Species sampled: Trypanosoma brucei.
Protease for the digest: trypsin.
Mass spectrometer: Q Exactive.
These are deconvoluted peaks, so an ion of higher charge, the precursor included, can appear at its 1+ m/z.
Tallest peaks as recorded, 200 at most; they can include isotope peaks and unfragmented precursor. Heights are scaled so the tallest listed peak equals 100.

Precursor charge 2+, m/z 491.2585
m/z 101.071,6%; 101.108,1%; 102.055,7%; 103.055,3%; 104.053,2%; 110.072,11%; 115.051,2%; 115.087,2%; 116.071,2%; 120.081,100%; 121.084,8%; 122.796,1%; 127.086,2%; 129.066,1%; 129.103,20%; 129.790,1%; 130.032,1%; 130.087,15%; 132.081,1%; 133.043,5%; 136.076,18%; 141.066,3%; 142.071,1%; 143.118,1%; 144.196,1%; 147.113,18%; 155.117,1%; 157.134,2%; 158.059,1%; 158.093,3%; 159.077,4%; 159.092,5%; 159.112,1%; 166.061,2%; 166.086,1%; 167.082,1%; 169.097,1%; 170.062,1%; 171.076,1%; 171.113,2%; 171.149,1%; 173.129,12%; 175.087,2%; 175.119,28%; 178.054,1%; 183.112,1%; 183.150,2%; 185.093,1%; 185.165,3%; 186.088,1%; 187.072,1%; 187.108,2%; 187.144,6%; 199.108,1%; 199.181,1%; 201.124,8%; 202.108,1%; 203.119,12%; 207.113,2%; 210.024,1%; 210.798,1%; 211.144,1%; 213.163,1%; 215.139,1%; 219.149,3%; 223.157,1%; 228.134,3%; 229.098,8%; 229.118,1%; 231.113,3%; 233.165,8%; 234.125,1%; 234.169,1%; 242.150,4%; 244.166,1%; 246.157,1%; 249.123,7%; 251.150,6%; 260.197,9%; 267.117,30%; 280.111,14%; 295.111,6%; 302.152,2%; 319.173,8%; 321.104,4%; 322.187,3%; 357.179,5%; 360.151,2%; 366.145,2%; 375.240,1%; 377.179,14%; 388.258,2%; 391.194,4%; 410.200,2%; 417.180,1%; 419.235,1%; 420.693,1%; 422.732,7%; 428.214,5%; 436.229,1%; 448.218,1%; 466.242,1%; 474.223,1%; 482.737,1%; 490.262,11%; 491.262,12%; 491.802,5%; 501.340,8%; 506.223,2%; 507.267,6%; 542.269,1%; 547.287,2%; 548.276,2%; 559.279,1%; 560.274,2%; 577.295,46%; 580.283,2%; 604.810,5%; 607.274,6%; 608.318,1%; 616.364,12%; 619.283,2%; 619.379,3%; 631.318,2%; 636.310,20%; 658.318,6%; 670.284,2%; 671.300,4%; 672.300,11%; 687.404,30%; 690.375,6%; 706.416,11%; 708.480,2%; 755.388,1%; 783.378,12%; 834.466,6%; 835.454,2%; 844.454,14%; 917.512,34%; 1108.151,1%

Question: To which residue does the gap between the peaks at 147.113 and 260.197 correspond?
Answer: Taking the difference yields 113.084, in agreement with leucine or isoleucine (L/I), residue mass 113.084.

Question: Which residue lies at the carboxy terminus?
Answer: K = lysine.

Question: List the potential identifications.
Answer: M[Oxidation]FADLQIK
Probability correct: 0.99
Other candidates: -

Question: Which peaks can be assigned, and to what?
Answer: {"147.113": "y_1", "260.197": "y_2", "388.258": "y_3", "501.340": "y_4", "616.364": "y_5", "687.404": "y_6", "834.466": "y_7", "295.111": "b_2", "366.145": "b_3", "129.103": "y_1-H2O", "130.087": "y_1-NH3", "231.113": "b_2-CH4SO", "302.152": "b_3-CH4SO", "417.180": "b_4-CH4SO", "658.318": "b_6-CH4SO", "267.117": "a_2", "491.262": "precursor(2+)", "357.179": "internal DLQ", "428.214": "internal ADLQ", "101.071": "immonium Q", "101.108": "immonium K", "104.053": "immonium M", "120.081": "immonium F", "121.084": "immonium F+i"}

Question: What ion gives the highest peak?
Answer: Assignment for m/z 120.081: immonium F, i.e. the immonium ion of phenylalanine.

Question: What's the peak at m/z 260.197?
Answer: You are looking at y_2 at m/z 260.197, which corresponds to the last 2 residues (IK), charge 1+.

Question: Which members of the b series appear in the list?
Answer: b2 and b3.